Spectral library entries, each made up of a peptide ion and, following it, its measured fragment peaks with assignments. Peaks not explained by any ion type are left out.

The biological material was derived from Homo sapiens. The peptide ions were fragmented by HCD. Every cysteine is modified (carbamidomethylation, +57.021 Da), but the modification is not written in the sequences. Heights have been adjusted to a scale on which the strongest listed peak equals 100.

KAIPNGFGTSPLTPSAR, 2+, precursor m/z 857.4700
175.119 | 6 y1+;
182.129 | 6 b2-H2O+;
200.140 | 8 b2+;
212.103 | 6 internal-PN;
269.125 | 4 internal-PNG;
285.229 | 7 a3+;
295.213 | 25 b3-H2O+;
296.196 | 3 b3-NH3+;
313.223 | 50 b3+;
413.217 | 4 y4-NH3+;
416.195 | 4 internal-PNGF;
430.240 | 28 y4+;
531.295 | 5 y5+;
692.353 | 10 y14-H2O++;
701.359 | 43 y14++;
728.415 | 4 b7+;
741.425 | 23 y7+;
757.901 | 18 y15++;
828.468 | 11 y8+;
848.459 | 7 precursor-H2O++;
848.961 | 16 precursor-NH3++;
929.511 | 7 y9+;
973.510 | 4 b10+;
986.524 | 23 y10+;
1133.592 | 7 y11+;
1190.620 | 14 y12+;
1304.656 | 6 y13+;
1384.695 | 6 y14-NH3+;
1401.714 | 100 y14+
Conf.: very strong, 99%

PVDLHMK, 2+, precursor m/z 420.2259
110.072 | 19 immonium H;
129.103 | 23 y1-H2O+;
130.086 | 11 y1-NH3+;
147.113 | 16 y1+;
169.134 | 100 a2+;
197.129 | 34 b2+;
251.153 | 3 internal-LH;
260.143 | 3 y2-H2O+;
269.107 | 4 internal-HM;
278.152 | 24 y2+;
312.156 | 13 b3+;
366.177 | 25 internal-DLH;
415.214 | 16 y3+;
465.248 | 5 internal-VDLH;
497.222 | 7 internal-DLHM;
528.294 | 22 y4+;
534.307 | 5 a5+;
562.304 | 16 b5+;
625.320 | 5 y5-H2O+;
643.324 | 100 y5+;
742.395 | 40 y6+
Conf.: very strong, 99%

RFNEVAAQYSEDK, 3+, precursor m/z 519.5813
129.102 | 8 y1-H2O+;
136.076 | 11 immonium Y;
147.113 | 5 y1+;
262.140 | 19 y2+;
373.171 | 7 y3-H2O+;
418.217 | 7 b3+;
478.214 | 25 y4+;
547.263 | 100 b4+;
641.278 | 47 y5+;
646.331 | 49 b5+;
717.368 | 47 b6+;
752.309 | 15 y6-NH3+;
769.338 | 15 y6+;
788.404 | 11 b7+;
840.374 | 22 y7+;
911.411 | 24 y8+
Conf.: very strong, 99%

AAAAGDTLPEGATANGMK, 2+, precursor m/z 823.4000
143.082 | 6 b2+;
214.119 | 16 b3+;
257.161 | 4 a4+;
271.142 | 2 internal-AAAG;
285.157 | 7 b4+;
315.131 | 5 internal-AAGD;
342.177 | 1 b5+;
457.204 | 3 b6+;
488.234 | 2 y10++;
520.259 | 2 y5+;
540.242 | 5 b7-H2O+;
558.255 | 6 b7+;
621.306 | 6 y6+;
653.324 | 8 b8-H2O+;
671.338 | 6 b8+;
692.338 | 1 y7+;
749.370 | 9 y8+;
860.387 | 1 y9-H2O+;
878.411 | 2 y9+;
957.451 | 3 y10-H2O+;
958.431 | 7 y10-NH3+;
975.459 | 100 y10+;
1088.540 | 11 y11+;
1189.602 | 8 y12+;
1304.614 | 4 y13+;
1361.633 | 9 y14+
Conf.: very strong, 99%